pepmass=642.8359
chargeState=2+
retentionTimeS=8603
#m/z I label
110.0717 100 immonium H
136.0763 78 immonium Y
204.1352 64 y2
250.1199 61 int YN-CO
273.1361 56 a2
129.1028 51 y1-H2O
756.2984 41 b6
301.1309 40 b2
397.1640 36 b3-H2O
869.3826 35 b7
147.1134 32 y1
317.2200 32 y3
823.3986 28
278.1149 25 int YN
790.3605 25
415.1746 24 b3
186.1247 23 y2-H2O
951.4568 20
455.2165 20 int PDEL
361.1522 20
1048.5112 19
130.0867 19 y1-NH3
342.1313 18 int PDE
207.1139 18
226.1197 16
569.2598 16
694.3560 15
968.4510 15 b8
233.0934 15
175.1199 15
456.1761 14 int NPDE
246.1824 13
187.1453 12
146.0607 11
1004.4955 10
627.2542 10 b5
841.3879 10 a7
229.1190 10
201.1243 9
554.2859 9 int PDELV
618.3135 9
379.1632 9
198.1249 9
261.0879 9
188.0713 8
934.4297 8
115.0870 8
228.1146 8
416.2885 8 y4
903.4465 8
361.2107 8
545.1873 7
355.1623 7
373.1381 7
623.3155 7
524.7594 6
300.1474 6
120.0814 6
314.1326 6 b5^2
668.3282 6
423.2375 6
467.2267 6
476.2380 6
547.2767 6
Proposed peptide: HYNPDELVLGK [moderate] / HYNPDEIVLGK [very weak]
Leucine and isoleucine cannot be told apart here.
Precursor neutral mass: 1283.657 Da
Probable co-eluting peptide: AYPQEAAEFTR (2+), giving y1 175.1199, y3 423.2375, y5 623.3155, y6 694.3560, y7 823.3986, y8 951.4568, y9 1048.5112

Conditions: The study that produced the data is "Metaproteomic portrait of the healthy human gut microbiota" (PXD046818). Sample details: organism: human gut metagenome; material: feces; clinical group: healthy. Protease for the digest: trypsin. MS instrument: orbitrap | fragmentation: HCD.